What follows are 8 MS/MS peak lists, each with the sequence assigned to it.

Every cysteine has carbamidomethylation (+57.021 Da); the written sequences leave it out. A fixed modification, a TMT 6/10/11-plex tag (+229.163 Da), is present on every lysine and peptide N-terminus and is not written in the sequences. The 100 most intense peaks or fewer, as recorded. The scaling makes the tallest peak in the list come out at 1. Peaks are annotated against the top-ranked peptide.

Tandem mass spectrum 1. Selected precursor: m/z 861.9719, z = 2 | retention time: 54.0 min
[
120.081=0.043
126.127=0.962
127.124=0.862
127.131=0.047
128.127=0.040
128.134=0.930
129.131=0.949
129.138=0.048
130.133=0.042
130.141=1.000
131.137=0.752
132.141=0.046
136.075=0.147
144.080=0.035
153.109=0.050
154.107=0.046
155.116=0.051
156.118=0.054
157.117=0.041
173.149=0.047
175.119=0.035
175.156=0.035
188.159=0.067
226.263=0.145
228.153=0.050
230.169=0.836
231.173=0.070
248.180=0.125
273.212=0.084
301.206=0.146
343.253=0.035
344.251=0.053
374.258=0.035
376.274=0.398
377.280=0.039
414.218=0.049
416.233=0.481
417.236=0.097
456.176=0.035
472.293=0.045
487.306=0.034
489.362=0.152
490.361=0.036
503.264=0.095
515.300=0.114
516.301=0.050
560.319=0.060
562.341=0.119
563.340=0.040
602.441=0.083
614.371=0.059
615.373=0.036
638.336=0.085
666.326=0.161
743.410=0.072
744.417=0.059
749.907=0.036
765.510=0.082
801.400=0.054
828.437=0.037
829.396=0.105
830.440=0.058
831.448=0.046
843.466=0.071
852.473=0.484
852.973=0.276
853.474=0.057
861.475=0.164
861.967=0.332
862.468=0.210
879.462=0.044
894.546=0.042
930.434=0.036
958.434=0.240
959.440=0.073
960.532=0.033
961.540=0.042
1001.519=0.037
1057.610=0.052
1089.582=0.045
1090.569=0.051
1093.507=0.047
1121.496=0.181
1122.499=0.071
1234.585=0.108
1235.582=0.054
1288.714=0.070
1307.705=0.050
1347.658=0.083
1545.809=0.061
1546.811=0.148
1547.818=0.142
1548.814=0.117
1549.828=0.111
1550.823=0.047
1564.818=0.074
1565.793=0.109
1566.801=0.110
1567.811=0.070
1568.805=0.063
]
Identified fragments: y1 +K = 376.274 | y2 +L = 489.362 | y3 +L = 602.441 | y4 +Y = 765.510 | y5 +E = 894.546 | y6 +Y = 1057.610 | y8 +SY = 1307.705 | b1 +A = 301.206 | b2 +D = 416.233 | b3 +S = 503.264 | b4 +Y = 666.326 | b5 +Y = 829.396 | b6 +E = 958.434 | b7 +Y = 1121.496 | b8 +L = 1234.585 | b9 +L = 1347.658 | a1 = 273.212 | a4 = 638.336 | a5 = 801.400 | a6 = 930.434 | a7 = 1093.507 | precursor^2+ = 861.967 | internal YYE = 456.176 | immonium Y = 136.075 | cleaved tag = 230.169 | reporter ion = 126.127 | reporter ion = 127.124 | reporter ion = 127.131 | reporter ion = 128.127 | reporter ion = 128.134 | reporter ion = 129.131 | reporter ion = 129.138 | reporter ion = 130.133 | reporter ion = 130.141 | reporter ion = 131.137 | reporter ion iso1 = 132.141 | cleaved tag iso1 = 231.173 | y1 iso1 = 377.280 | b2 iso1 = 417.236 | y2 iso1 = 490.361 | precursor^2+ iso1 = 862.468 | b6 iso1 = 959.440 | b7 iso1 = 1122.499 | b8 iso1 = 1235.582
Interpretation: ADSYYEYLLK - very strong
Bonds covered: 9 of 9
Source protein: Endoplasmic reticulum mannosyl-oligosaccharide 1,2-alpha-mannosidase (MAN1B1, Q9UKM7)
Taxon: Homo sapiens

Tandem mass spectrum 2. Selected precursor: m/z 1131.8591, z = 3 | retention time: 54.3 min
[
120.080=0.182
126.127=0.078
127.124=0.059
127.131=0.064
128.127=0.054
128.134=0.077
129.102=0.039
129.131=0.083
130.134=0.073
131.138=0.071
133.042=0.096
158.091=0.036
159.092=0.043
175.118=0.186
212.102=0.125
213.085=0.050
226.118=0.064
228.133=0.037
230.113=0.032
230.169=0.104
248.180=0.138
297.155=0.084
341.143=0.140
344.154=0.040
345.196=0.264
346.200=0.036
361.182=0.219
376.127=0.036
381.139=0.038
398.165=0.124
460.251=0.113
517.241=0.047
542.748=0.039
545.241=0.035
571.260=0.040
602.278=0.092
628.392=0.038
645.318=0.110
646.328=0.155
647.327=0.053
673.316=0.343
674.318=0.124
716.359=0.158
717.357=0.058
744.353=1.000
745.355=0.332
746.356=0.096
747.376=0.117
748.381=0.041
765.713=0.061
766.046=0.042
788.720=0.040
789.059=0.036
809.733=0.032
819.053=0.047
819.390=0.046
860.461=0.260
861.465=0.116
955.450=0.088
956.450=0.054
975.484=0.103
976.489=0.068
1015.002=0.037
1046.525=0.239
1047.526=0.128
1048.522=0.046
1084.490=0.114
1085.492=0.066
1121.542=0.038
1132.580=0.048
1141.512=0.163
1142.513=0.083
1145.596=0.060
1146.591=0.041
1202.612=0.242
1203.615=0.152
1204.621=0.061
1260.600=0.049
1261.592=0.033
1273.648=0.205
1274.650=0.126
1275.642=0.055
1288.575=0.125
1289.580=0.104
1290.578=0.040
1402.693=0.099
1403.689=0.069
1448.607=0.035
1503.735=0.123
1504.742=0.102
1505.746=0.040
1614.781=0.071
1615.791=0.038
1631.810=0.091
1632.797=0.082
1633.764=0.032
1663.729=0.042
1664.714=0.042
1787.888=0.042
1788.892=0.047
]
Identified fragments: y1 +R = 175.118 | y3 +GE = 361.182 | y4 +V = 460.251 | y5 +W = 646.328 | y6 +T = 747.376 | y7 +L = 860.461 | y8 +D = 975.484 | y9 +A = 1046.525 | y10 +V = 1145.596 | y11 +G = 1202.612 | y12 +A = 1273.648 | y13 +E = 1402.693 | y14 +T = 1503.735 | y15 +Q = 1631.810 | y17 +GV = 1787.888 | b1 +D = 345.196 | b3 +PC = 602.278 | b4 +A = 673.316 | b5 +A = 744.353 | b7 +PN = 955.450 | b8 +E = 1084.490 | b9 +G = 1141.512 | b10 +F = 1288.575 | b11 +C = 1448.607 | y1-NH3 = 158.091 | y3-NH3 = 344.154 | y15-NH3 = 1614.781 | a4 = 645.318 | a5 = 716.359 | internal PN = 212.102 | internal VQ = 228.133 | internal QT = 230.113 | internal PNE = 341.143 | internal CSAG = 376.127 | internal PNEG = 398.165 | immonium F = 120.080 | immonium C(cam) = 133.042 | immonium W = 159.092 | cleaved tag = 230.169 | reporter ion = 126.127 | reporter ion = 127.124 | reporter ion = 127.131 | reporter ion = 128.127 | reporter ion = 128.134 | reporter ion = 129.131 | reporter ion = 130.134 | reporter ion = 131.138 | b1 iso1 = 346.200 | y5 iso1 = 647.327 | b4 iso1 = 674.318 | a5 iso1 = 717.357 | b5 iso1 = 745.355 | b5 iso2 = 746.356 | y6 iso1 = 748.381 | y7 iso1 = 861.465 | b7 iso1 = 956.450 | y8 iso1 = 976.489 | y9 iso1 = 1047.526 | y9 iso2 = 1048.522 | b8 iso1 = 1085.492 | b9 iso1 = 1142.513 | y10 iso1 = 1146.591 | y11 iso1 = 1203.615 | y11 iso2 = 1204.621 | y12 iso1 = 1274.650 | b10 iso1 = 1289.580 | b10 iso2 = 1290.578 | y13 iso1 = 1403.689 | y14 iso1 = 1504.742 | y14 iso2 = 1505.746 | y15-NH3 iso1 = 1615.791 | y17 iso1 = 1788.892
Interpretation: DPCAAPNEGFCSAGVQTEAGVADLTWVGER - very strong
Bonds covered: 24 of 29
Source protein: Methylosome protein WDR77 (WDR77, Q9BQA1)
Taxon: Homo sapiens

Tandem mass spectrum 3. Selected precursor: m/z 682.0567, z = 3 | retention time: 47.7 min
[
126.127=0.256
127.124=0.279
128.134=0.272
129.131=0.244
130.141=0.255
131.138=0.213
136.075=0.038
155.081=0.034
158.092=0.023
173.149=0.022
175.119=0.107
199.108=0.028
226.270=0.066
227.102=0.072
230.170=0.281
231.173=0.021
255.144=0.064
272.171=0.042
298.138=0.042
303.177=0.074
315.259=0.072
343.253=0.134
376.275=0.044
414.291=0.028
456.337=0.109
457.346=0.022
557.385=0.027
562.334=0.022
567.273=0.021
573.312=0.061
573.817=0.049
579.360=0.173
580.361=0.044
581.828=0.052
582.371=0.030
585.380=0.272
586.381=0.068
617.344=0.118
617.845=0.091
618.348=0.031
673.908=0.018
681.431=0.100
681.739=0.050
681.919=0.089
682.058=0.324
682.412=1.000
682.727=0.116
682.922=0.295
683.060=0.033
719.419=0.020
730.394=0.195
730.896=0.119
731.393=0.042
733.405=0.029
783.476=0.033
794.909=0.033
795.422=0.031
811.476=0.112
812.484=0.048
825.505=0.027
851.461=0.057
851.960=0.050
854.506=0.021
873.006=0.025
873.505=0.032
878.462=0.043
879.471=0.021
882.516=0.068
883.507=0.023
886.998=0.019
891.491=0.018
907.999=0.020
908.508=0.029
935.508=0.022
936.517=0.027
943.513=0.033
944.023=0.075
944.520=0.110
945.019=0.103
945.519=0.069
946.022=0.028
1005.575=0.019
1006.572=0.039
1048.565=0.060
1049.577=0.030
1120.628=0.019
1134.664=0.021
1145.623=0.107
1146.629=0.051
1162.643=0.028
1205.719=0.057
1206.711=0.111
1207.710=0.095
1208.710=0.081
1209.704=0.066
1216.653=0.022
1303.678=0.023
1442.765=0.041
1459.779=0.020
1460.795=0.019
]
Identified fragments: y1 +R = 175.119 | y2 +P = 272.171 | y5 +PPL = 579.360 | y10 = 1162.643 | y10^2+ = 581.828 | y11^2+ +A = 617.344 | y13 +PE = 1459.779 | y13^2+ = 730.394 | y14^2+ +E = 794.909 | y15^2+ +L = 851.461 | b1 +L = 343.253 | b2 +L = 456.337 | b3 +E = 585.380 | b5 +PE = 811.476 | b6 +A = 882.516 | b11^2+ = 733.405 | b14^2+ +PPL = 886.998 | y1-NH3 = 158.092 | y2-NH3 = 255.144 | y5-NH3 = 562.334 | y7-NH3 = 878.462 | y9-NH3 = 1048.565 | y10-NH3 = 1145.623 | y10-NH3^2+ = 573.312 | y11-NH3 = 1216.653 | y13-NH3 = 1442.765 | a1 = 315.259 | a3 = 557.385 | a5 = 783.476 | precursor^3+ = 682.058 | internal PG = 155.081 | internal EP-CO = 199.108 | internal EP = 227.102 | internal PEA = 298.138 | cleaved tag = 230.170 | reporter ion = 126.127 | reporter ion = 127.124 | reporter ion = 128.134 | reporter ion = 129.131 | reporter ion = 130.141 | reporter ion = 131.138 | cleaved tag iso1 = 231.173 | y10-NH3^2+ iso1 = 573.817 | y5 iso1 = 580.361 | b3 iso1 = 586.381 | y11^2+ iso1 = 617.845 | y11^2+ iso2 = 618.348 | y13^2+ iso1 = 730.896 | y13^2+ iso2 = 731.393 | b5 iso1 = 812.484 | y15^2+ iso1 = 851.960 | y7-NH3 iso1 = 879.471 | y9-NH3 iso1 = 1049.577 | y10-NH3 iso1 = 1146.629 | y13 iso1 = 1460.795
Interpretation: LLEPEAPGLCRPPLPR - very strong
Bonds covered: 8 of 15
Source protein: Afadin (AFDN, P55196)
Taxon: Homo sapiens

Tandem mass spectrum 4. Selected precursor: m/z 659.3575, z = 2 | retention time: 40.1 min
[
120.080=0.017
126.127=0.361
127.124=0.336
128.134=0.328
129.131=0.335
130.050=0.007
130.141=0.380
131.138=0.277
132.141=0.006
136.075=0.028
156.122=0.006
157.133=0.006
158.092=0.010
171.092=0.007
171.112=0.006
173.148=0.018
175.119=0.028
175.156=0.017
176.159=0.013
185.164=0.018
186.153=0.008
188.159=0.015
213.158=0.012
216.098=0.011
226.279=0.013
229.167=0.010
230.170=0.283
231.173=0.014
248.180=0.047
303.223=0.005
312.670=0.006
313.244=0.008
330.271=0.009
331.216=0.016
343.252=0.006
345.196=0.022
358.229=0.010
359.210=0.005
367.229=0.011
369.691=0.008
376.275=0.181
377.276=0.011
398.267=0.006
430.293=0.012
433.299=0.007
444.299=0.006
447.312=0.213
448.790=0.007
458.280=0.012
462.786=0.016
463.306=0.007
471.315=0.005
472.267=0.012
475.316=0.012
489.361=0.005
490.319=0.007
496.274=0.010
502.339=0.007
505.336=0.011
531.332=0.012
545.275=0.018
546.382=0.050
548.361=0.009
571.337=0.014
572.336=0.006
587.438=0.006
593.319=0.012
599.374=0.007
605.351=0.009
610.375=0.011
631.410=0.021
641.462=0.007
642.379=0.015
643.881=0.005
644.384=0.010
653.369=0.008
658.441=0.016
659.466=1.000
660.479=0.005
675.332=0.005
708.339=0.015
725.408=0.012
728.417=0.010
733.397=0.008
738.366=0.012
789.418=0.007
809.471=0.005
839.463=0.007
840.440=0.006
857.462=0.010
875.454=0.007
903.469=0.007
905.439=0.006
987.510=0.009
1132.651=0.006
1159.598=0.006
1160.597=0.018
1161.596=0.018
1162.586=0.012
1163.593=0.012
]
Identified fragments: y1 +K = 376.275 | y3 +SF = 610.375 | y4 +D = 725.408 | y5 +D = 840.440 | y6 +F = 987.510 | b1 +T = 331.216 | b3 +FD = 593.319 | b4 +D = 708.339 | y2-H2O = 505.336 | a1 = 303.223 | immonium F = 120.080 | cleaved tag = 230.170 | reporter ion = 126.127 | reporter ion = 127.124 | reporter ion = 128.134 | reporter ion = 129.131 | reporter ion = 130.141 | reporter ion = 131.138 | reporter ion iso1 = 132.141 | cleaved tag iso1 = 231.173 | y1 iso1 = 377.276
Interpretation: TFDDSFK - very strong
Bonds covered: 5 of 6
Source protein: Nesprin-2 (SYNE2, Q8WXH0)
Taxon: Homo sapiens

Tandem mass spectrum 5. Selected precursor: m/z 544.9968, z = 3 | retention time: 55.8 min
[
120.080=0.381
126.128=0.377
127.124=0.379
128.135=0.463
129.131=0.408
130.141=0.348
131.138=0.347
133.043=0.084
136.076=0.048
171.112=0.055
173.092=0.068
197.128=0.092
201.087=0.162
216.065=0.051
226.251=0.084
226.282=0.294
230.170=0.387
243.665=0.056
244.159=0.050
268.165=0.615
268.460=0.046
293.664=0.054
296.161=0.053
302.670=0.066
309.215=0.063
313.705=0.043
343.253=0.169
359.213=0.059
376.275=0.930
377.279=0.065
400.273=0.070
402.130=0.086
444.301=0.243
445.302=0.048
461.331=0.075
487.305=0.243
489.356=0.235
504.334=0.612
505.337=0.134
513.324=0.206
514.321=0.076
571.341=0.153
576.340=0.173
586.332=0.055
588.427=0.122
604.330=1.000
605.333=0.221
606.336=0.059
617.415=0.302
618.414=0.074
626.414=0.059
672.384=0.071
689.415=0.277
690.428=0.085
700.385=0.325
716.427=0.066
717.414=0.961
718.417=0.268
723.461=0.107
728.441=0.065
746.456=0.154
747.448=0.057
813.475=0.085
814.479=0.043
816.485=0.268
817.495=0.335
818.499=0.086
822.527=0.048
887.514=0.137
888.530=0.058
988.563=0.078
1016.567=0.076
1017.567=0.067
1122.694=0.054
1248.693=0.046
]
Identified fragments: y1 +K = 376.275 | y2 +Q = 504.334 | y3 +L = 617.415 | y3^2+ = 309.215 | y4 +E = 746.456 | y5 +A = 817.495 | b1 +L = 343.253 | b2 +T = 444.301 | b3 +C = 604.330 | b4 +L = 717.414 | b5 +V = 816.485 | b6 +A = 887.514 | b7 +E = 1016.567 | y2-NH3 = 487.305 | y2-NH3^2+ = 244.159 | y4-H2O = 728.441 | y8-H2O^2+ = 586.332 | a3 = 576.340 | a4 = 689.415 | a7 = 988.563 | internal VA = 171.112 | internal AE-CO = 173.092 | internal AE = 201.087 | immonium C(cam) = 133.043 | cleaved tag = 230.170 | reporter ion = 126.128 | reporter ion = 127.124 | reporter ion = 128.135 | reporter ion = 129.131 | reporter ion = 130.141 | reporter ion = 131.138 | y1 iso1 = 377.279 | b2 iso1 = 445.302 | y2 iso1 = 505.337 | b3 iso1 = 605.333 | b3 iso2 = 606.336 | y3 iso1 = 618.414 | b4 iso1 = 718.417 | y5 iso1 = 818.499 | b7 iso1 = 1017.567
Interpretation: LTCLVAELQK - very strong
Bonds covered: 9 of 9
Source protein: FYVE and coiled-coil domain-containing protein 1 (FYCO1, Q9BQS8)
Taxon: Homo sapiens

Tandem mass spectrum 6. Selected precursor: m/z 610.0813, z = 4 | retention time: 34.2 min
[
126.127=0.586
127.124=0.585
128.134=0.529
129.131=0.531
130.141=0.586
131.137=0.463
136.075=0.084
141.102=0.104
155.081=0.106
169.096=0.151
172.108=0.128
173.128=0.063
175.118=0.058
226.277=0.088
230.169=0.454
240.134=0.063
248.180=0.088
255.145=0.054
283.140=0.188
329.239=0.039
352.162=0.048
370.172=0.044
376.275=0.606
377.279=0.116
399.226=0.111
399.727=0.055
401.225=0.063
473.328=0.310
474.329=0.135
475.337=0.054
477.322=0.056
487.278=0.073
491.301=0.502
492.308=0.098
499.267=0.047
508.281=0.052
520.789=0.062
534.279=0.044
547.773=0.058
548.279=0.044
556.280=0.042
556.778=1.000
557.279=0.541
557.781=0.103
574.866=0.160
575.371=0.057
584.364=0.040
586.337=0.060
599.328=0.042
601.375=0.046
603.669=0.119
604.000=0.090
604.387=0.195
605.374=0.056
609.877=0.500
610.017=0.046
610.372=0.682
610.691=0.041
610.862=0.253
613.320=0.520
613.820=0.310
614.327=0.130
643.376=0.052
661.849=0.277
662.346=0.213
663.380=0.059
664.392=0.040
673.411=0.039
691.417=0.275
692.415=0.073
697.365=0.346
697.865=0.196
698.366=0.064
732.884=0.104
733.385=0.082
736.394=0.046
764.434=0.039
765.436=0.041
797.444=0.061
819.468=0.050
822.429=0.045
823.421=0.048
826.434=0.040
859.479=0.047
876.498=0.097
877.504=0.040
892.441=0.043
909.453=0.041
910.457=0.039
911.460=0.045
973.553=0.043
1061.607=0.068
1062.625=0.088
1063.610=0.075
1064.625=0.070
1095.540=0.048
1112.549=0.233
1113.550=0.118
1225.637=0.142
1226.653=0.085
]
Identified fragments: y1 +K = 376.275 | y2 +D = 491.301 | y3 +I = 604.387 | y4 +S = 691.417 | y5 +Q = 819.468 | y6 +G = 876.498 | y7 +P = 973.553 | y7^2+ = 487.278 | y11^2+ = 663.380 | b5 = 797.444 | b5^2+ = 399.226 | b7^2+ +AE = 499.267 | b8 +D = 1112.549 | b8^2+ = 556.778 | b9 +L = 1225.637 | b9^2+ = 613.320 | b10^2+ +P = 661.849 | b11^2+ +A = 697.365 | b12^2+ +A = 732.884 | y4-H2O = 673.411 | b8-H2O^2+ = 547.773 | internal PA-CO = 141.102 | internal PG = 155.081 | internal PA = 169.096 | internal PAA = 240.134 | internal PGQ = 283.140 | internal PGQS = 370.172 | cleaved tag = 230.169 | reporter ion = 126.127 | reporter ion = 127.124 | reporter ion = 128.134 | reporter ion = 129.131 | reporter ion = 130.141 | reporter ion = 131.137 | y1 iso1 = 377.279 | b5^2+ iso1 = 399.727 | y2 iso1 = 492.308 | b8-H2O^2+ iso1 = 548.279 | b8^2+ iso1 = 557.279 | b8^2+ iso2 = 557.781 | b9^2+ iso1 = 613.820 | b9^2+ iso2 = 614.327 | b10^2+ iso1 = 662.346 | y4 iso1 = 692.415 | b11^2+ iso1 = 697.865 | b11^2+ iso2 = 698.366 | b12^2+ iso1 = 733.385 | y6 iso1 = 877.504 | b8 iso1 = 1113.550
Interpretation: QRPADAEDLPAAPGQSIDK - very strong
Bonds covered: 13 of 18
Source protein: eEF1A lysine and N-terminal methyltransferase (METTL13, Q8N6R0)
Taxon: Homo sapiens

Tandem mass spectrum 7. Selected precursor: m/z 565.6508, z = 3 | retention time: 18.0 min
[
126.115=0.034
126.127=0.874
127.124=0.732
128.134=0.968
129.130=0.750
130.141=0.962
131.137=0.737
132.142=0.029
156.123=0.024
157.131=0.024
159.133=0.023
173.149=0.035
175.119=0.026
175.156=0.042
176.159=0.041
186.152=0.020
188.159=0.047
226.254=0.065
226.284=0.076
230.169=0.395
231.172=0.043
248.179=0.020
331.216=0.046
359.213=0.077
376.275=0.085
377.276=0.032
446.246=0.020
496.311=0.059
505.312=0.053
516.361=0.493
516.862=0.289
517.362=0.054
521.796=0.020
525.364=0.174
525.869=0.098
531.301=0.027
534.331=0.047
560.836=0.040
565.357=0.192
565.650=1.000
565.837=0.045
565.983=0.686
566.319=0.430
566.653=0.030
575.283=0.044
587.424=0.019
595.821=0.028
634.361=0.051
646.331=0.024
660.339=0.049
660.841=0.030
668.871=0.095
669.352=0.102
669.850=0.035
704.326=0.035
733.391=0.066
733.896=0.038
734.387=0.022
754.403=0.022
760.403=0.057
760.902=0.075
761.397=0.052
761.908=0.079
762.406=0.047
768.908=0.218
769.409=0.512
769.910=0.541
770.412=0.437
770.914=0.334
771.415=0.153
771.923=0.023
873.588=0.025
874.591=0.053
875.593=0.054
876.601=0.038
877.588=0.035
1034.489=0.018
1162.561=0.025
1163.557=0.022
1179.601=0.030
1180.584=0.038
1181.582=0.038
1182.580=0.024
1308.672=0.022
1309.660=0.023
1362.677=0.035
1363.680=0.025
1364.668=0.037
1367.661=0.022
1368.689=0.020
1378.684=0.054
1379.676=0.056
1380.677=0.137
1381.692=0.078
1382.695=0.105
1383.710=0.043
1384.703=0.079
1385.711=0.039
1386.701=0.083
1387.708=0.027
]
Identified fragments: y1 +K = 376.275 | y2 +E = 505.312 | y3 +E = 634.361 | y4^2+ +K = 496.311 | y5^2+ +E = 560.836 | y7^2+ +SE = 668.871 | b1 +E = 359.213 | b2 +S = 446.246 | b3 +E = 575.283 | b4 +E = 704.326 | b5^2+ +K = 531.301 | b6^2+ +E = 595.821 | b7^2+ +E = 660.339 | a1 = 331.216 | precursor^3+ = 565.650 | cleaved tag = 230.169 | reporter ion = 126.115 | reporter ion = 126.127 | reporter ion = 127.124 | reporter ion = 128.134 | reporter ion = 129.130 | reporter ion = 130.141 | reporter ion = 131.137 | reporter ion iso1 = 132.142 | cleaved tag iso1 = 231.172 | y1 iso1 = 377.276 | precursor^3+ iso1 = 565.983 | precursor^3+ iso2 = 566.319 | precursor^3+ iso3 = 566.653 | b7^2+ iso1 = 660.841
Interpretation: ESEEKEEK - strong
Bonds covered: 7 of 7
Source protein: Pinin (PNN, Q9H307)
Taxon: Homo sapiens

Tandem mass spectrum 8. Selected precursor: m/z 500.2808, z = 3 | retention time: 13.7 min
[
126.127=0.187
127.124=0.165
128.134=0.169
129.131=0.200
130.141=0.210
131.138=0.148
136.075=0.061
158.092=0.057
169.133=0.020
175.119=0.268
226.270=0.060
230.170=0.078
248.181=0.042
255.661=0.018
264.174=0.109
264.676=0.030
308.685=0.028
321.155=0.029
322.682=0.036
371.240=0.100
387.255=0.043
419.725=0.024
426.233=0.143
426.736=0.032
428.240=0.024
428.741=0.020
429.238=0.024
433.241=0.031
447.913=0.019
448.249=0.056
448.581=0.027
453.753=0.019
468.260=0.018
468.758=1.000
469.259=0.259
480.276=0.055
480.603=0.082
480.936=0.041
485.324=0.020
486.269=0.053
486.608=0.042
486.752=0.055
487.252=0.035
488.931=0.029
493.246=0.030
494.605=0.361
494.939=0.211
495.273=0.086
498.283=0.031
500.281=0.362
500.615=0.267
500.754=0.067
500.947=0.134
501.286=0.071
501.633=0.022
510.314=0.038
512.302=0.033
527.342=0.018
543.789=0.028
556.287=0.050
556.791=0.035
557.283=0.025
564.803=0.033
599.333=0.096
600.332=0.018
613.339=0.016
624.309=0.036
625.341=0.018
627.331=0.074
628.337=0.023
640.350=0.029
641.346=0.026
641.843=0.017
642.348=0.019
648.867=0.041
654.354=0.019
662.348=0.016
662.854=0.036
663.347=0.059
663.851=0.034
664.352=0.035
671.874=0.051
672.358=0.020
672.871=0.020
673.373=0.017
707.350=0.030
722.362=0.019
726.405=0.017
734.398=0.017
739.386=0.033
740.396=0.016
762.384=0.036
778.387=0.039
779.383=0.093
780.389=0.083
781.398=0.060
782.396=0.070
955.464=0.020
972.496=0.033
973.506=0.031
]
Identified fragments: y1 +R = 175.119 | y3 +PV = 371.240 | y4 +R = 527.342 | y4^2+ = 264.174 | y7^2+ +VND = 428.240 | y9^2+ +EE = 557.283 | b3^2+ +REE = 322.682 | b5^2+ +VN = 429.238 | b6 +D = 972.496 | b6^2+ = 486.752 | b7^2+ +R = 564.803 | y1-NH3 = 158.092 | y4-NH3 = 510.314 | y4-NH3^2+ = 255.661 | y5-NH3 = 625.341 | y6-NH3 = 739.386 | y7-NH3^2+ = 419.725 | b2-NH3 = 498.283 | b3-NH3 = 627.331 | b4-NH3 = 726.405 | b6-NH3 = 955.464 | b7-NH3^2+ = 556.287 | b9-NH3^2+ = 654.354 | precursor-NH3^3+ = 494.605 | precursor^3+ = 500.281 | internal DRPV = 468.260 | cleaved tag = 230.170 | reporter ion = 126.127 | reporter ion = 127.124 | reporter ion = 128.134 | reporter ion = 129.131 | reporter ion = 130.141 | reporter ion = 131.138 | y4^2+ iso1 = 264.676 | y7^2+ iso1 = 428.741 | b6^2+ iso1 = 487.252 | precursor-NH3^3+ iso1 = 494.939 | precursor-NH3^3+ iso2 = 495.273 | precursor^3+ iso1 = 500.615 | precursor^3+ iso2 = 500.947 | precursor^3+ iso3 = 501.286 | b7-NH3^2+ iso1 = 556.791 | b3-NH3 iso1 = 628.337 | b6 iso1 = 973.506
Interpretation: REEVNDRPVR - very strong
Bonds covered: 6 of 9
Source protein: Protein PRRC2C (PRRC2C, Q9Y520)
Taxon: Homo sapiens

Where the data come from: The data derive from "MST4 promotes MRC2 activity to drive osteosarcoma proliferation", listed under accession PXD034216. The sample material stems from Homo sapiens. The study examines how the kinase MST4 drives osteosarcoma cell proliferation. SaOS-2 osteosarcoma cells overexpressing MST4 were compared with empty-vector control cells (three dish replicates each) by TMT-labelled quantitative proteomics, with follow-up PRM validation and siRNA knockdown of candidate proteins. Cell pellets lysed in SDT buffer, FASP trypsin digestion, TMT 6-plex labelling, high-pH reverse-phase fractionation, nanoLC C18 separation, Orbitrap data-dependent top10 HCD acquisition in positive mode. Recorded for this sample: strain: SaOS-2; material: osteosarcoma cells; tmt mix: MST4 overexpression and empty vector control, three replicates each. The digest was prepared with trypsin. Recorded with HCD fragmentation (instrument: Orbitrap Fusion).